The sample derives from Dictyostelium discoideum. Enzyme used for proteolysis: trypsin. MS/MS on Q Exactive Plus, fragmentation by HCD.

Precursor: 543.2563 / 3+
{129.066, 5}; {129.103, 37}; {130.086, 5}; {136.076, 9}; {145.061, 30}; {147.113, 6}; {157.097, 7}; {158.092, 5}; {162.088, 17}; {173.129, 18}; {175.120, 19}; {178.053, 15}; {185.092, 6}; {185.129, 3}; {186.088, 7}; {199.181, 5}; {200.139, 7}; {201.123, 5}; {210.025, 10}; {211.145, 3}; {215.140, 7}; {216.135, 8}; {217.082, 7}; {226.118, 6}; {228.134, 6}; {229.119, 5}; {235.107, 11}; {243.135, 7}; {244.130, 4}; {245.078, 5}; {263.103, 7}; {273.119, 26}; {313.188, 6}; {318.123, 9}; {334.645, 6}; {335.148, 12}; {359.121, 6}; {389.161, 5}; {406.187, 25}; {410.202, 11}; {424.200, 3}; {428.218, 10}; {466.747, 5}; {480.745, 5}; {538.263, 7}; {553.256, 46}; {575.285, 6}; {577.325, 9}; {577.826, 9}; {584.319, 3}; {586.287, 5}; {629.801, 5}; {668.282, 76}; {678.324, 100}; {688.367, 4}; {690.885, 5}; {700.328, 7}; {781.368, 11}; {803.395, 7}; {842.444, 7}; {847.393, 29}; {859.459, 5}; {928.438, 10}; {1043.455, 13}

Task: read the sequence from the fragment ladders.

For the precursor at m/z 543.2563 in charge state 3+, the neutral mass is 1626.747 Da.

y-ion series, C-terminus onward, starting at 19.018 (water plus a proton):
y1 175.120: +156.102 = R
y2 335.148: +160.028 = C(+57.02)
y3 406.187: +71.039 = A
y4 553.256: +147.069 = F
y5 668.282: +115.026 = D
y6 781.368: +113.086 = L/I
y7 928.438: +147.070 = F
y8 1043.455: +115.017 = D
Last y ion to MH+: 584.30 = a gap, not read here

Take a proton (1.007) as the start and read the b series from the N-terminus:
b2 145.061: +144.054 = possibly G + S (order not shown)
b3 273.119: +128.058 = Q
b(n) 700.328: +427.209 = a gap, not read here
b(n) 847.393: +147.065 = F

From b 273.119, y 1043.455 and the neutral mass: 312.19 = perhaps R + R

Putting the steps together: {144.054}Q{312.19}DFLDFAC(cam)R. This is not a full sequence. L = Leu or Ile.

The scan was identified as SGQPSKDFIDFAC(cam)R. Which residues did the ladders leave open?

SG weighs 144.053, for the gap of 144.054.
PSK weighs 312.180, for the gap of 312.19.
Total: 1626.746 Da calculated, 1626.747 Da from the precursor.

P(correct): 0.99
Interpreted peaks: [(145.06, "b2"), (157.10, "int PS-CO"), (158.09, "y1-NH3"), (175.12, "y1"), (185.09, "int PS"), (186.09, "int GQ"), (201.12, "int ID-CO"), (216.14, "int SK"), (226.12, "int QP"), (229.12, "int ID"), (235.11, "int DF-CO"), (244.13, "int KD"), (263.10, "int DF"), (273.12, "b3"), (313.19, "int PSK"), (318.12, "y2-NH3"), (334.65, "y5++"), (335.15, "y2"), (389.16, "y3-NH3"), (406.19, "y3"), (424.20, "b8++"), (428.22, "int PSKD"), (480.75, "b9++"), (538.26, "b10++"), (553.26, "y4"), (575.29, "int PSKDF"), (586.29, "y9++"), (629.80, "y10++"), (668.28, "y5"), (678.32, "y11++"), (688.37, "int PSKDFI"), (700.33, "b7"), (781.37, "y6"), (847.39, "b8"), (928.44, "y7"), (1043.46, "y8")]